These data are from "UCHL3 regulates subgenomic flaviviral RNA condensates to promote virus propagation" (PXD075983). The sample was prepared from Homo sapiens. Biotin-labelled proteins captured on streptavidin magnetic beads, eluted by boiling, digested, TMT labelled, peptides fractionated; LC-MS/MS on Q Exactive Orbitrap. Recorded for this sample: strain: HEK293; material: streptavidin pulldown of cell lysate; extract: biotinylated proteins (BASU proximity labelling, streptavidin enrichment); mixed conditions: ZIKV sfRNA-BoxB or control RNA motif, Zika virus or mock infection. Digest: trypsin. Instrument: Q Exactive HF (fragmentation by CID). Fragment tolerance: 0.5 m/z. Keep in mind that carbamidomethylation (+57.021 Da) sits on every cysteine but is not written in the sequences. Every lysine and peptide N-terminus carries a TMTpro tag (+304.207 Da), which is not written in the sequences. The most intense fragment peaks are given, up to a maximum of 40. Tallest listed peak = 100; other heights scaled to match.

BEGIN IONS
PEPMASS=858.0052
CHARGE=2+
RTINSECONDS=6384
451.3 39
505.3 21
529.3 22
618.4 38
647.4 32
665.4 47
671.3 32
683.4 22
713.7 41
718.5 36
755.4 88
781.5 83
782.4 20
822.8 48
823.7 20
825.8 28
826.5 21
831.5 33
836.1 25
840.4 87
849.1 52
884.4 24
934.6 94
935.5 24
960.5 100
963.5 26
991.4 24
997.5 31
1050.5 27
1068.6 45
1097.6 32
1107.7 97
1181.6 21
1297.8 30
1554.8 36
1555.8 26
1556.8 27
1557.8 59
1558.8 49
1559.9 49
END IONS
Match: TQIALEPEQILR
Match confidence: 99%
Modifications: only the fixed ones; Molecular formula: C70[13C]7H132N18[15N]2O23; Calculated mass: 1713.9950 Da; Precursor error: +0.5 ppm; Explained intensity: 33%; Bonds covered: 6 of 11; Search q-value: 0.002; Precursor neutral mass: 1713.996 Da
Ions assigned:
529.3 → y4
755.4 → y6
884.4 → y7
997.5 → y8
1068.6 → y9
1181.6 → y10
647.4 → b3
718.5 → b4
831.5 → b5
960.5 → b6
1050.5 → y9-H2O
1297.8 → b9-NH3
849.1 → prec-H2O++